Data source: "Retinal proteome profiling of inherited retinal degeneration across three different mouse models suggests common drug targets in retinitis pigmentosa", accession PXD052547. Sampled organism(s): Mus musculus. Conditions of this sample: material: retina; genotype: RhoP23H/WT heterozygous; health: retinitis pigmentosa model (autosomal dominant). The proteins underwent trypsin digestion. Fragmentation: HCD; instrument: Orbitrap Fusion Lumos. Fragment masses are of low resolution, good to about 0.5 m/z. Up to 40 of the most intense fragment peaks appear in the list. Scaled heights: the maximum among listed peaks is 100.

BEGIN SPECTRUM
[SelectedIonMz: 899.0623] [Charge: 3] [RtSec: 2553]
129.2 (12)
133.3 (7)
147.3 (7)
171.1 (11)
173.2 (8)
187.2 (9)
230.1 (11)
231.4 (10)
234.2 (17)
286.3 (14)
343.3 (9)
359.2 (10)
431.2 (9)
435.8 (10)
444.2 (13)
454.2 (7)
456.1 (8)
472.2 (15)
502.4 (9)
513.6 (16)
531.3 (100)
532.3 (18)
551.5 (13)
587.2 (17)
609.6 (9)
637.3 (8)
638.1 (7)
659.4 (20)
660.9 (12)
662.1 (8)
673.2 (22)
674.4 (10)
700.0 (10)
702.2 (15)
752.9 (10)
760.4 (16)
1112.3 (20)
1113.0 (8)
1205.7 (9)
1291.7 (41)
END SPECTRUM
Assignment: IGDGEDDETEEC(cam)AGDVNQTKPSLSK via the M+1 peak
Probability: 0.80
Other possibilities: none in contention
Precursor neutral mass: 2694.165 Da (M+1 peak)
Fragment ions: 171.1 (b2), 234.2 (y2), 286.3 (b3), 343.3 (b4), 444.2 (a5), 454.2 (b5-H2O), 472.2 (b5), 531.3 (y5), 532.3 (y5+i), 551.5 (y10²⁺), 587.2 (b6), 637.3 (y12²⁺), 659.4 (y6), 673.2 (y13²⁺), 702.2 (b7), 752.9 (y14²⁺), 760.4 (y7), 1112.3 (y20²⁺)